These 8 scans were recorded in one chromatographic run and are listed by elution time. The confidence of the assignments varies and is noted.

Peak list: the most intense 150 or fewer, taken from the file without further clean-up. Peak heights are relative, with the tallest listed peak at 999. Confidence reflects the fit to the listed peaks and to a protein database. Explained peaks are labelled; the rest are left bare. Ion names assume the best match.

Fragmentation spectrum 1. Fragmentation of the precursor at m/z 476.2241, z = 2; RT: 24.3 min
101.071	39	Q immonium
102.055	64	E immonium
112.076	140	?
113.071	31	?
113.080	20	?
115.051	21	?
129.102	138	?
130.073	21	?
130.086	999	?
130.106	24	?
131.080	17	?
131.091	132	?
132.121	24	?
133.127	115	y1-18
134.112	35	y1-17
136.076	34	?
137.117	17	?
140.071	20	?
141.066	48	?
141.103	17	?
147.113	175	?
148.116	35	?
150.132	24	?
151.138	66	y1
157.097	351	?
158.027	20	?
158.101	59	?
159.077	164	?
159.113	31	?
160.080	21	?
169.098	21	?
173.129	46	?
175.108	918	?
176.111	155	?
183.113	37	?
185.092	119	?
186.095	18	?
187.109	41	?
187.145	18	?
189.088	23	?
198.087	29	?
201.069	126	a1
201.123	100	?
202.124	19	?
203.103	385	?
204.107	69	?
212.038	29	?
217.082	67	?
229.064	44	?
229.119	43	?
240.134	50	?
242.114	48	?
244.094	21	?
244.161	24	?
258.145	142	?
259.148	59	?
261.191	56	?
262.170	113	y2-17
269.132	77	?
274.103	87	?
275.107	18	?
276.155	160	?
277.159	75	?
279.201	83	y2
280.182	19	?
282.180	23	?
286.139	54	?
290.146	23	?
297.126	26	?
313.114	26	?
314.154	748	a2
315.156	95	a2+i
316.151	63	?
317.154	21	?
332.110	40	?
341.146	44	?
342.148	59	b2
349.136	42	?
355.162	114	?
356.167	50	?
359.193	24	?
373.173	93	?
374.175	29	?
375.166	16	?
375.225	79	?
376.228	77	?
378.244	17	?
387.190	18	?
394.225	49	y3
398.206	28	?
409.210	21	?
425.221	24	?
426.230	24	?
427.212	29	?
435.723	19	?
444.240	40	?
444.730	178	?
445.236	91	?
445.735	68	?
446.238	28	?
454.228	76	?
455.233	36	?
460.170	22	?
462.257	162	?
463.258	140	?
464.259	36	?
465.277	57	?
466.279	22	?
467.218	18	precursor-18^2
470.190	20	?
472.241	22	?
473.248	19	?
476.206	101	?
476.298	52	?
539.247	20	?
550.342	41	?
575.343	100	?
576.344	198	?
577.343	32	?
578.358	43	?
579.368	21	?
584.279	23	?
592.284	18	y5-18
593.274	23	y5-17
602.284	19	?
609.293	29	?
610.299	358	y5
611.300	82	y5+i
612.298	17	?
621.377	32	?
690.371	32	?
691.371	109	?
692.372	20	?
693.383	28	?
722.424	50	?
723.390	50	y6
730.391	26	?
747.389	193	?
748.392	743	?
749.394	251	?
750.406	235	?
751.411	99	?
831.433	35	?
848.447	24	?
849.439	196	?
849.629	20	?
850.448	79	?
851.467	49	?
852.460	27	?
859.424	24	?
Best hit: C[+125.0477]ISEDQK[+4.0251]
Certainty: favoured, 75%
Observed mass: 950.434 Da

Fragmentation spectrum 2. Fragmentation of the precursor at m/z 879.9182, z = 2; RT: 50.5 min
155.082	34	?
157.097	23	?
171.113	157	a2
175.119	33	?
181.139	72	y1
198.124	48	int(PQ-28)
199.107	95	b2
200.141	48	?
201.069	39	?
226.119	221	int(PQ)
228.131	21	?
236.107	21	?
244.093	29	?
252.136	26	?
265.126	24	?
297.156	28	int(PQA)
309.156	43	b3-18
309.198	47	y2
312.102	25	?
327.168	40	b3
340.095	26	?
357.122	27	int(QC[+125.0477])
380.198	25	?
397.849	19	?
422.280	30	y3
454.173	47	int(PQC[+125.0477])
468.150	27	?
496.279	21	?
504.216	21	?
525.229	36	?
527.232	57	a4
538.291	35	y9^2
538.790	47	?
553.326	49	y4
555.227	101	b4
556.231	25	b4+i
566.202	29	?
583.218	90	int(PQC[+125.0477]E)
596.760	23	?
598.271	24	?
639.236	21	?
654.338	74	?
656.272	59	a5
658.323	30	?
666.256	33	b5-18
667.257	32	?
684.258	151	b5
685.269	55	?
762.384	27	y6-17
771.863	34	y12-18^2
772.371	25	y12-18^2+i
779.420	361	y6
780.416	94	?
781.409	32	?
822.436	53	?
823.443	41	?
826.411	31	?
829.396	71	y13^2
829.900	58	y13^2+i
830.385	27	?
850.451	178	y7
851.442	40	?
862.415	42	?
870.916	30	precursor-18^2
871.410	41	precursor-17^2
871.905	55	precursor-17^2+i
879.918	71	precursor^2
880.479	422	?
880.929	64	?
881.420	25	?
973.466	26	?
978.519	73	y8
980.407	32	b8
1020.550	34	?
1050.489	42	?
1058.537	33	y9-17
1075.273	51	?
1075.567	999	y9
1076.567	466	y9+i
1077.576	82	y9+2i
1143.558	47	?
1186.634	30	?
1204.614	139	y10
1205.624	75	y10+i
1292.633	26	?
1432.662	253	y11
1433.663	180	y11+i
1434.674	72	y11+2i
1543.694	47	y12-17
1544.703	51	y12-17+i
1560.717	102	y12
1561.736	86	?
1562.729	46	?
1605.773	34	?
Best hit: TPQC[+125.0477]EPQAPEMLQR[+6.0201]
Certainty: probable, 90%
Organism: Homo sapiens
Observed mass: 1757.822 Da

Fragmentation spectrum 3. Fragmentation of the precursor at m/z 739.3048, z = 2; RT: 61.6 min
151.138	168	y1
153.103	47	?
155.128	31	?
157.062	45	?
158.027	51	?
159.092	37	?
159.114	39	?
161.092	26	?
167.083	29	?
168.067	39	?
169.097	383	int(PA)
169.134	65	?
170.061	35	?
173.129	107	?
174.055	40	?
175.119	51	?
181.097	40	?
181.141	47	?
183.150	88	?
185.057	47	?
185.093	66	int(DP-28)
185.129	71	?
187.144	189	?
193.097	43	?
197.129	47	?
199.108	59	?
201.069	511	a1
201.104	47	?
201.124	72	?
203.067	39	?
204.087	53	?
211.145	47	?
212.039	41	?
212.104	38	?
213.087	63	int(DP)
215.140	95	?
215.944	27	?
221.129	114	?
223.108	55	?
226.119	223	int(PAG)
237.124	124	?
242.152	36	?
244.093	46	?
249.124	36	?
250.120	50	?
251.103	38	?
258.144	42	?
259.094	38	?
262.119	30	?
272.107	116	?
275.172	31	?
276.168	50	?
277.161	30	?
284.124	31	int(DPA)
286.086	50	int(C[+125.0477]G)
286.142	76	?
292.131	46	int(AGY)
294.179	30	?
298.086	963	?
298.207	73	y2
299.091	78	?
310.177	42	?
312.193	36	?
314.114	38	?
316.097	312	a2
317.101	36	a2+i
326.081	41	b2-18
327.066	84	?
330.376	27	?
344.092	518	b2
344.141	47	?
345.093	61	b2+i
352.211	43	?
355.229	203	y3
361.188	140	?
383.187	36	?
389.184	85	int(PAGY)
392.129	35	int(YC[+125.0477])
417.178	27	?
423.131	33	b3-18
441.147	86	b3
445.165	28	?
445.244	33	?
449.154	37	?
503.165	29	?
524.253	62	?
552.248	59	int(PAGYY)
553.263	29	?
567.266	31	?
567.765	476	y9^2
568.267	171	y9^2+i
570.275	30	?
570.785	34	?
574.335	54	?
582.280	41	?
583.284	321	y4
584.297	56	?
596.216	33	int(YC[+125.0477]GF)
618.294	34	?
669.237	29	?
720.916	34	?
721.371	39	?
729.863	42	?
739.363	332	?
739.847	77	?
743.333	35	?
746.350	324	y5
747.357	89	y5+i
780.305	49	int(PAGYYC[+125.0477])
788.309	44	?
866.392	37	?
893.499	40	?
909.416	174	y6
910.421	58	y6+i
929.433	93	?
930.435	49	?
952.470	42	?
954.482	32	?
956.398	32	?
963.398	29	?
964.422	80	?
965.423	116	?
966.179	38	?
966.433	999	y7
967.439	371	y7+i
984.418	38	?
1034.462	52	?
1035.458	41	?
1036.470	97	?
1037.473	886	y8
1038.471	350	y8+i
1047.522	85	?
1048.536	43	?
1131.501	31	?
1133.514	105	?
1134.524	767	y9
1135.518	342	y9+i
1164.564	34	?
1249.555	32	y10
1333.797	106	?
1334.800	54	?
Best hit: C[+125.0477]DPAGYYC[+125.0477]GFK[+4.0251]
Certainty: probable, 90%
Organism: Homo sapiens
Observed mass: 1476.595 Da

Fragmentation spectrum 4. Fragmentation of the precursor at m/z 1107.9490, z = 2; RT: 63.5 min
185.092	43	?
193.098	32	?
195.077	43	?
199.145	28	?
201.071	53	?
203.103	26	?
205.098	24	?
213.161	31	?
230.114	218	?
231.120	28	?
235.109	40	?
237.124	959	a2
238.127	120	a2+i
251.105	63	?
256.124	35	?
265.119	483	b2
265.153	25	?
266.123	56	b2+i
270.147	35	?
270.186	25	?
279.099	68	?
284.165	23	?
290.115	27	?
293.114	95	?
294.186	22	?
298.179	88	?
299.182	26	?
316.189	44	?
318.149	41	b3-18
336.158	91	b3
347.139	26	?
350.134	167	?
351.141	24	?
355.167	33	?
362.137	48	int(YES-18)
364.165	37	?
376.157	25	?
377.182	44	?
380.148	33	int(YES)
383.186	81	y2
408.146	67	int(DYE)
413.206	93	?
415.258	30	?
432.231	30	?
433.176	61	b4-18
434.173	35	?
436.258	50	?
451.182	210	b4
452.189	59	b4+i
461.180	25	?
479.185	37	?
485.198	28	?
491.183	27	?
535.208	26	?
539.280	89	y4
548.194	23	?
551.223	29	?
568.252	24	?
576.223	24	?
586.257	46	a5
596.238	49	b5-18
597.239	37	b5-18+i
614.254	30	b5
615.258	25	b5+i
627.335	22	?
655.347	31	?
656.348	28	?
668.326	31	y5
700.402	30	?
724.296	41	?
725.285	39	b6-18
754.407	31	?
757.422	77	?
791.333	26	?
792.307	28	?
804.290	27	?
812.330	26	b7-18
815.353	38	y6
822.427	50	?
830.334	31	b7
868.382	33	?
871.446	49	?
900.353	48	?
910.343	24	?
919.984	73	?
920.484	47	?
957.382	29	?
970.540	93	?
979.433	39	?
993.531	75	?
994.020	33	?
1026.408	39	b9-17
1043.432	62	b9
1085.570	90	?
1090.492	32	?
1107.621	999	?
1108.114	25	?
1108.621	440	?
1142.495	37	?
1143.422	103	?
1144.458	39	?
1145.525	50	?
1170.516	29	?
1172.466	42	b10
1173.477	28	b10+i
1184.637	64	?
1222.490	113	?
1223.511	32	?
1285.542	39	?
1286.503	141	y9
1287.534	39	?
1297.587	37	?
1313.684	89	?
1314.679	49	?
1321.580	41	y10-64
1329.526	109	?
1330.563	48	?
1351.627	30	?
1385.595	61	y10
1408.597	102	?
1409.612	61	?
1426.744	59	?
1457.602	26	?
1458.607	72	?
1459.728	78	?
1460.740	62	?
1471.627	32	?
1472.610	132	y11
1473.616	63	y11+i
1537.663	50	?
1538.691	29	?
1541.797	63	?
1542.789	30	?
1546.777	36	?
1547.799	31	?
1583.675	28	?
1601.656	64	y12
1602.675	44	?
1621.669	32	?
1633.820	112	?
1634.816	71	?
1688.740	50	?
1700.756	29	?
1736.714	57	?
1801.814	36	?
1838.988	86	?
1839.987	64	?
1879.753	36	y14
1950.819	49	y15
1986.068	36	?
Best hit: TYADYESVNEC[+125.0477]M[+15.9949]EGVC[+125.0477]K[+8.0142]
Certainty: probable, 90%
Organism: Homo sapiens
Observed mass: 2213.883 Da

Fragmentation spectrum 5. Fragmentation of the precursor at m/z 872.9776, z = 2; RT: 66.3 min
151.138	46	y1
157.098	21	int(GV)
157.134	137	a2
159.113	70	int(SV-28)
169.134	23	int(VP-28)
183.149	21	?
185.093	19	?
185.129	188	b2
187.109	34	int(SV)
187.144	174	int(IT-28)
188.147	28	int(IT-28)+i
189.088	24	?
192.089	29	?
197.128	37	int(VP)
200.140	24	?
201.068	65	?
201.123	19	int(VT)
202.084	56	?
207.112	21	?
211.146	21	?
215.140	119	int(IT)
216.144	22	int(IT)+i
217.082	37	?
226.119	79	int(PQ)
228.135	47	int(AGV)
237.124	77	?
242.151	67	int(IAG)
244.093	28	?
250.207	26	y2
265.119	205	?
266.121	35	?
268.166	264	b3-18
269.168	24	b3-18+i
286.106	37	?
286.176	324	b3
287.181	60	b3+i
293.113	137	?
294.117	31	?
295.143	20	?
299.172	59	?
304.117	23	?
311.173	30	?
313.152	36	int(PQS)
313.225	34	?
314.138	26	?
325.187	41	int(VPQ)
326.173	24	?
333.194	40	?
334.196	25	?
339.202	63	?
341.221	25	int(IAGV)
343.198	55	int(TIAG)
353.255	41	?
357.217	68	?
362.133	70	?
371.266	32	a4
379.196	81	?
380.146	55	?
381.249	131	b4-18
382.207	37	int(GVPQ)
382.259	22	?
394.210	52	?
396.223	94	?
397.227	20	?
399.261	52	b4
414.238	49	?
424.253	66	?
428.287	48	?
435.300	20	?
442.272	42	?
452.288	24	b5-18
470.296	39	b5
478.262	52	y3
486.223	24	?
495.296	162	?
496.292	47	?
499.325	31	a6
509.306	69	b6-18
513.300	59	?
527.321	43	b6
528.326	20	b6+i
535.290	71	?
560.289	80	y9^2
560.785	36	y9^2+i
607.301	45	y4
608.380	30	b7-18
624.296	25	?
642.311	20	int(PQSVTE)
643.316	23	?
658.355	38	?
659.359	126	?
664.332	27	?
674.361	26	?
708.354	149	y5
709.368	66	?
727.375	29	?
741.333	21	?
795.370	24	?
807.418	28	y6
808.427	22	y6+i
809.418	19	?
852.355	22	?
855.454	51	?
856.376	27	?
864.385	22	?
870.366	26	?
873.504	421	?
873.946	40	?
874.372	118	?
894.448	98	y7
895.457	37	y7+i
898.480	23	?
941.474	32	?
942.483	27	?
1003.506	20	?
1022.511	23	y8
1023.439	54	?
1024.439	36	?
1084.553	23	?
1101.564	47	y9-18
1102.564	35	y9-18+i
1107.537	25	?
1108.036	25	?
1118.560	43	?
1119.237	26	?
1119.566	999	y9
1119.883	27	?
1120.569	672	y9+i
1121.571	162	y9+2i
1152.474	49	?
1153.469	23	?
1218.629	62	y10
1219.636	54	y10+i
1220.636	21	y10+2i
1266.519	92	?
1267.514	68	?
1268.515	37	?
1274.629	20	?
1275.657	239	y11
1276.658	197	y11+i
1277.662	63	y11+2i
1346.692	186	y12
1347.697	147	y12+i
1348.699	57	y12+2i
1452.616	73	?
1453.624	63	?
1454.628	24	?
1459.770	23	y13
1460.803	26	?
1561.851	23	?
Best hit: AITIAGVPQSVTEC[+125.0477]VK[+4.0251]
Certainty: probable, 90%
Organism: Homo sapiens
Observed mass: 1743.941 Da

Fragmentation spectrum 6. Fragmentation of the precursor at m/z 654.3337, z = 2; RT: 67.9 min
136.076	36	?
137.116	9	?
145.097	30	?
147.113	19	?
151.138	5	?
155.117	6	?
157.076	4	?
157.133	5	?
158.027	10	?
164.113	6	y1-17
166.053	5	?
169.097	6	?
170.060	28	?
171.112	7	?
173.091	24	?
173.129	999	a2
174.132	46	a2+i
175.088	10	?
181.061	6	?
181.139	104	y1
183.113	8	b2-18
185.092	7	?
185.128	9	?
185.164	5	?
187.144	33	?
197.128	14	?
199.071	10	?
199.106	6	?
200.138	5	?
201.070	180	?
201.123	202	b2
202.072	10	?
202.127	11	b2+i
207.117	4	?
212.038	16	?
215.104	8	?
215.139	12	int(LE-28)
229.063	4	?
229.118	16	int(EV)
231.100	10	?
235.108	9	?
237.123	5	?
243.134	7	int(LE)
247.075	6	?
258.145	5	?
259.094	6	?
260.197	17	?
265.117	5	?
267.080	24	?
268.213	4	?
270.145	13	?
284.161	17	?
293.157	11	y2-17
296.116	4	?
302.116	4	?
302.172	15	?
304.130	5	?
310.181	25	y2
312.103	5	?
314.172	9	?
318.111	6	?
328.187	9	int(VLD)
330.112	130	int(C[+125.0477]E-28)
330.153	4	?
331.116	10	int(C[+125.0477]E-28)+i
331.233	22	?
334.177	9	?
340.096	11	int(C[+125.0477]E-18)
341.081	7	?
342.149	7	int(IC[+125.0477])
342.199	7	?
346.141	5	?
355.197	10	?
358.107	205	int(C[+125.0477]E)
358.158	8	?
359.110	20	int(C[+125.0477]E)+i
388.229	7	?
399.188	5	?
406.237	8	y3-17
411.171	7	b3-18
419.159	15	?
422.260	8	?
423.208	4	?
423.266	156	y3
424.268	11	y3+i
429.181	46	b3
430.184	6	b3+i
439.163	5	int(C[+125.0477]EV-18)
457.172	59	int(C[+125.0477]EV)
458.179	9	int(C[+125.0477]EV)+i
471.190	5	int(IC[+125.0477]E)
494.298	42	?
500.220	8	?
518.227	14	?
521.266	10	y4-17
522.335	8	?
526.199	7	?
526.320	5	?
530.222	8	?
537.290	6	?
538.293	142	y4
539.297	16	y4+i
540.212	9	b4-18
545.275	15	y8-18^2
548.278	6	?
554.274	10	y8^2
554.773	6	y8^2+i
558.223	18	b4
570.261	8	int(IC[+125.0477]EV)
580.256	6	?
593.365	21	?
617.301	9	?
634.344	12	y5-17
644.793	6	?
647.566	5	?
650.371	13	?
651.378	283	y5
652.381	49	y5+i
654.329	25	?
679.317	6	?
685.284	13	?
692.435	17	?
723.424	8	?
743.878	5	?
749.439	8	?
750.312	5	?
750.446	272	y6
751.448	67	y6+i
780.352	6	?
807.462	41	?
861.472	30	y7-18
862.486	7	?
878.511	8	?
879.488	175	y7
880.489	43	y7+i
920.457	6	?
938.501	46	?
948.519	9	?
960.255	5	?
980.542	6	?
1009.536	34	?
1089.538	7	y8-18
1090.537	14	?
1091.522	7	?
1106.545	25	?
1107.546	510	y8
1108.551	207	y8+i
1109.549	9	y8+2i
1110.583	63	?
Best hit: SIC[+125.0477]EVLDLER[+6.0201]
Certainty: probable, 90%
Organism: Homo sapiens
Observed mass: 1306.653 Da

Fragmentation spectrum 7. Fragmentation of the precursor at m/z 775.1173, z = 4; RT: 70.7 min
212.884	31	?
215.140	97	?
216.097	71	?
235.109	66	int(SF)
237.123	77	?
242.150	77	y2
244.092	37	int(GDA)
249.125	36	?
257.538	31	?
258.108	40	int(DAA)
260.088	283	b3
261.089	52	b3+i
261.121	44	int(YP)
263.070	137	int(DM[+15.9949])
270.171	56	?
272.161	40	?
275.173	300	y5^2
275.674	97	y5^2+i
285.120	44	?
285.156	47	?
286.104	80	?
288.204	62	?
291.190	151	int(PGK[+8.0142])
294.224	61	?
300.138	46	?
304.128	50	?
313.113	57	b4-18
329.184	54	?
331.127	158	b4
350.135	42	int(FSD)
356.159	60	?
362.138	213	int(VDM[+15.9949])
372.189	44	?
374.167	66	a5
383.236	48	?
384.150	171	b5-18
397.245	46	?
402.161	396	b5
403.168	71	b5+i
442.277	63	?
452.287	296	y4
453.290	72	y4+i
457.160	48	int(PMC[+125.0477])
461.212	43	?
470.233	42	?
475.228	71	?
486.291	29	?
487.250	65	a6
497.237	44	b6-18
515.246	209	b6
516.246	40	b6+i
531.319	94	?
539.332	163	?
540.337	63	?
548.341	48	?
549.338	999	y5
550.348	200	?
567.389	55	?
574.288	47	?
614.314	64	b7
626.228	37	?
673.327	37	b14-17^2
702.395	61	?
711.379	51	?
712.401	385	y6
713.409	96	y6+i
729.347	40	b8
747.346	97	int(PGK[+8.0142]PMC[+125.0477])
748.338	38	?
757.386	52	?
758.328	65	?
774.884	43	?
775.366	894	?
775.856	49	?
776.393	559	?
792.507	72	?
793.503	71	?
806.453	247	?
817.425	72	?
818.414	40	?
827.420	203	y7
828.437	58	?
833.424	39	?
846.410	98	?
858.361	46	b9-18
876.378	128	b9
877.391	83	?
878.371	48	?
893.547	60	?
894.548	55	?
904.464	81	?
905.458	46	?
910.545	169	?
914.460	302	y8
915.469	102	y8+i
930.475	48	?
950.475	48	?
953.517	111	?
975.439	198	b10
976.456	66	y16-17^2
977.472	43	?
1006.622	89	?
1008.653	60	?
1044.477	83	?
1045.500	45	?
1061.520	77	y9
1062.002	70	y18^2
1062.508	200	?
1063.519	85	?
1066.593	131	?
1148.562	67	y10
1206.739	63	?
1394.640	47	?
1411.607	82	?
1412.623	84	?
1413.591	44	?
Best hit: SGDAAIVDM[+15.9949]VPGK[+8.0142]PMC[+125.0477]VESFSDYPPLGR[+10.0083]
Certainty: probable, 90%
Observed mass: 3096.440 Da

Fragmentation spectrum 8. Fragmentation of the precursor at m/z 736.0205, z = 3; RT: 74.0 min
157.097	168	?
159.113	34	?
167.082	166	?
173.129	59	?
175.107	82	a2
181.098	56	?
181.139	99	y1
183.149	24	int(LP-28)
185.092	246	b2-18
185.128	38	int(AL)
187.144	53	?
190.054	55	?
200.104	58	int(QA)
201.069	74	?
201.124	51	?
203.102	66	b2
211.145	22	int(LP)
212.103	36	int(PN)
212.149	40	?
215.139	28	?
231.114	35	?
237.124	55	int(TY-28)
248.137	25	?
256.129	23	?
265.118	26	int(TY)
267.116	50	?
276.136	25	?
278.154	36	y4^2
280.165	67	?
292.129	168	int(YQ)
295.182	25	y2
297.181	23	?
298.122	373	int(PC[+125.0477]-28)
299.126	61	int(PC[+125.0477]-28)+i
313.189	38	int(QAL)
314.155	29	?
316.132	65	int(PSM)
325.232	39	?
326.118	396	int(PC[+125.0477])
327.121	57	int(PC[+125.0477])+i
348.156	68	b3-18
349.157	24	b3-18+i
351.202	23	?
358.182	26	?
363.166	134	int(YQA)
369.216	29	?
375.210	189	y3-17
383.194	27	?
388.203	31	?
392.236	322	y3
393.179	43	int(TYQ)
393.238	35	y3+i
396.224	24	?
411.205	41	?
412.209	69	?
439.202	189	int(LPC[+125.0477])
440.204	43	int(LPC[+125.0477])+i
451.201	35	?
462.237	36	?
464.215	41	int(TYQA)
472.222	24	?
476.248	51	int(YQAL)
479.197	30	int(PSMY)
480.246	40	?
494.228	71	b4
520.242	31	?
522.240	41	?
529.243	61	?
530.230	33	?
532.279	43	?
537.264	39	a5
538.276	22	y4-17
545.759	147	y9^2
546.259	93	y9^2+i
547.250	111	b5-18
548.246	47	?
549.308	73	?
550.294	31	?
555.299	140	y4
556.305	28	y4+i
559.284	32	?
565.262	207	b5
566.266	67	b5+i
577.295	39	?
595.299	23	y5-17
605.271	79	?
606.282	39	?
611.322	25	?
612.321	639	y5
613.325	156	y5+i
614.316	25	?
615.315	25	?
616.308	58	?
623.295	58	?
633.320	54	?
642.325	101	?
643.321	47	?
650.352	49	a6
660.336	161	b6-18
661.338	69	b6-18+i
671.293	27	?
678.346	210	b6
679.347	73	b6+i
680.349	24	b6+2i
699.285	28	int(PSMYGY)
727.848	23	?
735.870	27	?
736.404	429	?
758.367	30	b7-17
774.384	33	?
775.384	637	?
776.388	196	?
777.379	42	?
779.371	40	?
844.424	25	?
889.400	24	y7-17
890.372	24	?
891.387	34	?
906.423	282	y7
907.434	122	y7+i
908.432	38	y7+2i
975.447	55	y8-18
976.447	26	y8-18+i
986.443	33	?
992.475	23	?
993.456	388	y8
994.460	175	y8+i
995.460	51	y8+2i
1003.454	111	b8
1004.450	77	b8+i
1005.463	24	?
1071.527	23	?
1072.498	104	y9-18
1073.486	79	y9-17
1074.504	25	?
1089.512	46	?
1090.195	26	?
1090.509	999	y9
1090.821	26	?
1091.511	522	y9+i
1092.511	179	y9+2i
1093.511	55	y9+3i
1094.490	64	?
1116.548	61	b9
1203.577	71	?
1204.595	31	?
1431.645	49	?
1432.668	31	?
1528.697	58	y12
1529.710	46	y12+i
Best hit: TTYQALPC[+125.0477]LPSMYGYPNR[+6.0201]
Certainty: probable, 90%
Organism: Homo sapiens
Observed mass: 2205.040 Da

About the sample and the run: Origin (species): Homo sapiens. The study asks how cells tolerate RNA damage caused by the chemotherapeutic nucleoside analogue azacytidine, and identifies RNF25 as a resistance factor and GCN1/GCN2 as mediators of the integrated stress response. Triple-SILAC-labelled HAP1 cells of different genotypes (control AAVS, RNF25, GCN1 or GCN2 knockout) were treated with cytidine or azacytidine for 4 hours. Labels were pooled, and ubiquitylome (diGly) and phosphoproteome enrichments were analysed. Sample conditions: strain: HAP1; material: cells; dose: 5 µM; time: 4 hours; extract: diGly (ubiquitin remnant) peptide enrichment. Protease used: trypsin. The mass spectrometer used was Q Exactive Plus, with HCD as the fragmentation method.